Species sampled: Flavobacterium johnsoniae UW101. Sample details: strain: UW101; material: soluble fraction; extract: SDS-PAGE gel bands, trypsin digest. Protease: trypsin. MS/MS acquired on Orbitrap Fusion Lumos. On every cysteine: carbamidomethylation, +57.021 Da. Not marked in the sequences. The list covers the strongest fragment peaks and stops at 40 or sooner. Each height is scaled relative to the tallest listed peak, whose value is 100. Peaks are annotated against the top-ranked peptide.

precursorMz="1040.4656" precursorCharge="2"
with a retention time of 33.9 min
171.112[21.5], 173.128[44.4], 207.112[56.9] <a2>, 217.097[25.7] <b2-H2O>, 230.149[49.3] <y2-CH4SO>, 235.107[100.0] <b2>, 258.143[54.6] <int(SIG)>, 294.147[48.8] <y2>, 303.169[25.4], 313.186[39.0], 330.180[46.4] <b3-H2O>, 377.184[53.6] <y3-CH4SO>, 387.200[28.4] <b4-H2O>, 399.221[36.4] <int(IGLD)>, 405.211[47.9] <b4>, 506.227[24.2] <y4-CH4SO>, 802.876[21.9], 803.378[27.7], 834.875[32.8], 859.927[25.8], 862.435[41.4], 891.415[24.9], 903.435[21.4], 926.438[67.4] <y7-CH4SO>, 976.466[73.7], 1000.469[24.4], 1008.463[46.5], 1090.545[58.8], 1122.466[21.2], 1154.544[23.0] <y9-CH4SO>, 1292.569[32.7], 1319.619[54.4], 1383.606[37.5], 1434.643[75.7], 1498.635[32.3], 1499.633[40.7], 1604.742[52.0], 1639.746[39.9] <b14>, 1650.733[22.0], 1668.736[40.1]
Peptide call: FSIGLDNDIDRTYEM(ox)M(ox)K (prob. 0.90)
Mods: oxidation on M15 and oxidation on M16; Molecular formula: C88H138N22O32S2; Precursor mass error: -5.9 ppm; Backbone bonds with an ion: 4 of 16; Taxon: Flavobacterium johnsoniae; Observed mass: 2078.917 Da